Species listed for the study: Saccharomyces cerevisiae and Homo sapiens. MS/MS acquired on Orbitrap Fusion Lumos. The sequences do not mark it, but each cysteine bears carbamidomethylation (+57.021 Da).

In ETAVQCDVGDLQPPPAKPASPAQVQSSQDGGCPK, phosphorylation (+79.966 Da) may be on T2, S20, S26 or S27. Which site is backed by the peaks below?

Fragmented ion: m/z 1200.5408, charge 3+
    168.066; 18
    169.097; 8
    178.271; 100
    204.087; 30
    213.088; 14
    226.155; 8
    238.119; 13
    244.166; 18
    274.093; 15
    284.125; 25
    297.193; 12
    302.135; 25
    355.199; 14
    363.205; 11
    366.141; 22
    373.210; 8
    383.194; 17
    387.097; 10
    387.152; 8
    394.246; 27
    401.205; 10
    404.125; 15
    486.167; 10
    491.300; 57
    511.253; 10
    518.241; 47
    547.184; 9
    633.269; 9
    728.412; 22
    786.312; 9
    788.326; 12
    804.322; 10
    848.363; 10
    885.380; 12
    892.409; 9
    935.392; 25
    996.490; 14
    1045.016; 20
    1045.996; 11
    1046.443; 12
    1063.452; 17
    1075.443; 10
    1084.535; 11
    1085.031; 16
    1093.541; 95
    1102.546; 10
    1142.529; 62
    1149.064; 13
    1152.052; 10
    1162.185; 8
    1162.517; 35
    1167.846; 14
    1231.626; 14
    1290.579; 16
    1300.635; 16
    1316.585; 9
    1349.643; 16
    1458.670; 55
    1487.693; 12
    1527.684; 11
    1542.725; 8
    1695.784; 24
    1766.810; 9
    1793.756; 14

y9 at 935.392, y11 at 1162.517 and y14 at 1458.670 can be matched with the modification on S20, but not with it on S26. The fragment evidence, y9 at 935.392, y11 at 1162.517 and y14 at 1458.670, agrees with S20 but not with S27. On the basis of b3 at 302.135, y22++ at 1142.529 and y17 at 1793.756, the site that fits is S20, not T2. site: S20 | peptide: ETAVQCDVGDLQPPPAKPAS[Phospho]PAQVQSSQDGGCPK.

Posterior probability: 99%
Marked peaks: 169.10 is internal PA, 213.09 is b2-H2O, 226.16 is y2-H2O, 244.17 is y2, 284.13 is b3-H2O, 297.19 is internal PAK, 302.14 is b3, 363.21 is internal PPPA, 373.21 is a4, 383.19 is b4-H2O, 387.15 is internal DVGD, 394.25 is internal PPAK, 401.21 is b4, 404.13 is internal QCD, 491.30 is internal PPPAK, 511.25 is b5-H2O, 518.24 is y5, 633.27 is y6, 786.31 is b7-H2O, 804.32 is b7, 848.36 is y8, 885.38 is b8-H2O, 935.39 is y9, 996.49 is y20-H3PO4++, 1045.02 is y21-H3PO4++, 1063.45 is y10, 1075.44 is b10, 1093.54 is y22-H3PO4++, 1142.53 is y22++, 1162.52 is y11, 1290.58 is y12, 1316.59 is b12, 1458.67 is y14, 1527.68 is y15-H3PO4, 1695.78 is y17-H3PO4, 1793.76 is y17